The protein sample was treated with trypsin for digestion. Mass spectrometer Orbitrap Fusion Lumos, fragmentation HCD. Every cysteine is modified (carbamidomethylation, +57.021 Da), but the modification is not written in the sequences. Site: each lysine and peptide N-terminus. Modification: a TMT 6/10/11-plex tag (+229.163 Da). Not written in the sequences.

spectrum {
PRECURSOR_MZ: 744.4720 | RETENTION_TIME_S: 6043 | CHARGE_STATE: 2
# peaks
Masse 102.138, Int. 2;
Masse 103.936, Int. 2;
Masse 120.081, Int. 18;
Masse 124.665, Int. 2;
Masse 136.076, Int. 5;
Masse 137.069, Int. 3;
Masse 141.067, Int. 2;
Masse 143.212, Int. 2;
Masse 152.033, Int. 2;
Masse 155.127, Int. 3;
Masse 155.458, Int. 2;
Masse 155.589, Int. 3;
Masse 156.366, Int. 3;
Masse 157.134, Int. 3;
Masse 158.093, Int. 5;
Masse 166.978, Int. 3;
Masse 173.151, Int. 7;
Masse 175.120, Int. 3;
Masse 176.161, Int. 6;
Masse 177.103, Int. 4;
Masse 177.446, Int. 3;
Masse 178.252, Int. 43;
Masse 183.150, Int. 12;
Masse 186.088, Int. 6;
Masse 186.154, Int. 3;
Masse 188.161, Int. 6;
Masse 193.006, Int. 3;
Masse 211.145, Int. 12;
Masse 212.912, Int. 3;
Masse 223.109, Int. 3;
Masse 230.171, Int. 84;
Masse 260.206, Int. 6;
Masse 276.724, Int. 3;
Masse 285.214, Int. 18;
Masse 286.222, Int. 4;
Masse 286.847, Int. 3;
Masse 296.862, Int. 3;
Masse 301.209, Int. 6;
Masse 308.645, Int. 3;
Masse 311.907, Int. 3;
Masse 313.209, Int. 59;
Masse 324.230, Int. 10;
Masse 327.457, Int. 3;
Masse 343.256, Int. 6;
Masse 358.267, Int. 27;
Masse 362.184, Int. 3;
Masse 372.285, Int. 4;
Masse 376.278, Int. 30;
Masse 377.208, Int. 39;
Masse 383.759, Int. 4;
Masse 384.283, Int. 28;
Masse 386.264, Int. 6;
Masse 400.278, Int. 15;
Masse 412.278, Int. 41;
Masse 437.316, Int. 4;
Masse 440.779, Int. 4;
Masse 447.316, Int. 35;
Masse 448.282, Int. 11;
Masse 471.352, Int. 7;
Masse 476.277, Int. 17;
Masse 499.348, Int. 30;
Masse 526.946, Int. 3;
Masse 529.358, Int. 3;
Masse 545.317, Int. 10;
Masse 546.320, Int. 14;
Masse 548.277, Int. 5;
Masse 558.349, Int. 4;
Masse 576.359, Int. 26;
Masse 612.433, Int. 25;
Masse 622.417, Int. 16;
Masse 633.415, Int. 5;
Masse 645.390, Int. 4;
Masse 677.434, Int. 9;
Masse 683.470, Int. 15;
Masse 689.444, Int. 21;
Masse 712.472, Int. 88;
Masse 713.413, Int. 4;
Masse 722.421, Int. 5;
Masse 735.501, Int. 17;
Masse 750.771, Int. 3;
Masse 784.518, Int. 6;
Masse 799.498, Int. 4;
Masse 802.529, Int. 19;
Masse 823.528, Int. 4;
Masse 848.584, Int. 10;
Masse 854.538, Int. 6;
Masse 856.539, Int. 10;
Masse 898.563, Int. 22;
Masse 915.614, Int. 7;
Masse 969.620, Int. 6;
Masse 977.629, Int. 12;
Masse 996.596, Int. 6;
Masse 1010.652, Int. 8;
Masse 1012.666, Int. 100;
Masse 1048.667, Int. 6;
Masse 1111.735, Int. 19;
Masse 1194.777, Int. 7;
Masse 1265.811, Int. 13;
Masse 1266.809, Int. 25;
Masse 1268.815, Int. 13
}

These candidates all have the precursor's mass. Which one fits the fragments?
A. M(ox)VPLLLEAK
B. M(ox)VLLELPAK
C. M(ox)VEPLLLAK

A, that is, M(ox)VPLLLEAK. Matching the b and y ions to the spectrum gives 11 for A, 6 for B and 6 for C.

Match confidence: 0.99
Explained peaks:
- 376.278: y1
- 447.316: y2
- 576.359: y3
- 689.444: y4
- 802.529: y5
- 915.614: y6
- 1012.666: y7
- 1111.735: y8
- 377.208: b1
- 476.277: b2
- 799.498: b5
- 358.267: y1-H2O
- 558.349: y3-H2O
- 784.518: y5-H2O
- 412.278: b2-CH4SO
- 622.417: b4-CH4SO
- 735.501: b5-CH4SO
- 848.584: b6-CH4SO
- 977.629: b7-CH4SO
- 1048.667: b8-CH4SO
- 448.282: a2
- 712.472: precursor-CH4SO^2
- 324.230: int. PLL
- 437.316: int. PLLL
- 230.171: cleaved tag